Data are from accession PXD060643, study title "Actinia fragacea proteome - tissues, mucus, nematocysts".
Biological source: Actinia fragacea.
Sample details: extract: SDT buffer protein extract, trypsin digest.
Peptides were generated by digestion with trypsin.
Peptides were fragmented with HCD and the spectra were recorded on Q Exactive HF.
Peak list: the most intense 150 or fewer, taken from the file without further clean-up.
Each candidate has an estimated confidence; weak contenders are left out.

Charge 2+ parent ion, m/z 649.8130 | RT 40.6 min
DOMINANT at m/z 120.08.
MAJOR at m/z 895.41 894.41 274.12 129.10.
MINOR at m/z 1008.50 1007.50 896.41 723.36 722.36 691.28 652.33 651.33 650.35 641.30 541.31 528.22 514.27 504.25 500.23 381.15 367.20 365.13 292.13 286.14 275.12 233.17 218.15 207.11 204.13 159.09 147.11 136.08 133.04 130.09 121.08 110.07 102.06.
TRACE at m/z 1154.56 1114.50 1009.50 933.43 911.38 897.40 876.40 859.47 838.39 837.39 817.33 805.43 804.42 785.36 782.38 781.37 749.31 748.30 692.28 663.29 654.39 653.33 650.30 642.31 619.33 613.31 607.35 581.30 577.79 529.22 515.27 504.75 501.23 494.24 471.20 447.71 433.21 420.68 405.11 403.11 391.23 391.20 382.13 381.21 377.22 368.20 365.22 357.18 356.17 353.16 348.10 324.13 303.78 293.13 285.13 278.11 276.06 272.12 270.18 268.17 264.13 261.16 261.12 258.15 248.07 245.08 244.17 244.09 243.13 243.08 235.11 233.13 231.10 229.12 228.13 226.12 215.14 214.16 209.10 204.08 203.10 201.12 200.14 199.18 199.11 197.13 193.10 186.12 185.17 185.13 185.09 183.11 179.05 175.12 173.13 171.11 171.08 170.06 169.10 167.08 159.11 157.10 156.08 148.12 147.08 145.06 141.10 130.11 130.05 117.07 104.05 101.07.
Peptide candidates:
- GSFLGDAHFYGK (confidence 99%)
Mods: none | Calculated mass: 1297.6091 Da | Precursor mass error: +1.8 ppm | Bond coverage: 9 of 11 | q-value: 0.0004 | Source protein: methylmalonate-semialdehyde dehydrogenase (CoA acylating) (LOC116297478, A0A6P8IA40) | Residues: 479-490 | Neutral mass: 1297.611 Da
Fragment matches: y1 147.11, y2 204.13, y3 367.20, y4 514.27, y6 722.36, y7 837.39, y8 894.41, y8^2+ 447.71, y9 1007.50, y9^2+ 504.25, y10 1154.56, y10^2+ 577.79, b2 145.06, b3 292.13, b8 785.36, y1-H2O 129.10, y1-NH3 130.09, y2-H2O 186.12, y8-H2O 876.40, b3-H2O 274.12, a2 117.07, a3 264.13, precursor-NH3^2+ 641.30, internal LG 171.11, internal SF-CO 207.11, internal AH 209.10, internal FL-CO 233.17, internal SF 235.11, internal GDA 244.09, internal FL 261.16, internal HF 285.13, internal LGD 286.14, internal DAH 324.13, internal AHF 356.17, internal LGDA 357.18, internal GDAH 381.15, internal FLGD 433.21, internal DAHF 471.20, H immonium 110.07, F immonium 120.08, Y immonium 136.08, F immonium 13C 121.08, y1-H2O 13C 130.11, y1 13C 148.12, b3-H2O 13C 275.12, b3 13C 293.13, y3 13C 368.20, y9^2+ 13C 504.75, y4 13C 515.27, y6 13C 723.36, y7 13C 838.39, y8 13C 895.41, y9 13C 1008.50, y9 13C2 1009.50